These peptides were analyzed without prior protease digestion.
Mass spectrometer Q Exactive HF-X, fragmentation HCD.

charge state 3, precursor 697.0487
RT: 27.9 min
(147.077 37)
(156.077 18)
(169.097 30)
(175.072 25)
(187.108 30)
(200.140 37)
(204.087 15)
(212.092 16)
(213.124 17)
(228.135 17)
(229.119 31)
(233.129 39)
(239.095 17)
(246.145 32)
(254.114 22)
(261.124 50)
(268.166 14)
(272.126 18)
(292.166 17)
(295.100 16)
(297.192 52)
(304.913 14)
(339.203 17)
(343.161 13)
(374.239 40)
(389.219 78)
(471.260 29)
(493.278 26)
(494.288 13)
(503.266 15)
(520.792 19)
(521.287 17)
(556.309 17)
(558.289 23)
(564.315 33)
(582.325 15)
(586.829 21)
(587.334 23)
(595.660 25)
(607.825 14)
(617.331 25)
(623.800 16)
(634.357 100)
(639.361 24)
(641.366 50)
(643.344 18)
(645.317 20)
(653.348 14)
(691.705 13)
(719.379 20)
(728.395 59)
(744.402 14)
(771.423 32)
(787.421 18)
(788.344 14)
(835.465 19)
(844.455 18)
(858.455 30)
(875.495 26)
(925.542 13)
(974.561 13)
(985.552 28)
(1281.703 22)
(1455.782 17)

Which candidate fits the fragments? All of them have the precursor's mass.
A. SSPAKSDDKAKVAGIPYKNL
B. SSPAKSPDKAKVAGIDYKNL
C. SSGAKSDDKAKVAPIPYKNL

A = SSPAKSDDKAKVAGIPYKNL.

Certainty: confident, 99%
Ion assignments: 147.077 a2, 175.072 b2, 228.135 y2-18, 229.119 y2-17, 246.145 y2, 254.114 b3-18, 268.166 internal-GIP, 272.126 b3, 297.192 internal-PAK, 339.203 internal-AGIP, 343.161 b4, 374.239 y3, 389.219 internal-PYK, 471.260 b5, 503.266 internal-PYKN, 558.289 b6, 607.825 b12(2+), 617.331 y5-17, 634.357 y5, 643.344 b13(2+), 728.395 b15(2+), 788.344 b8, 858.455 b17(2+), 875.495 y8, 974.561 y9, 1455.782 b15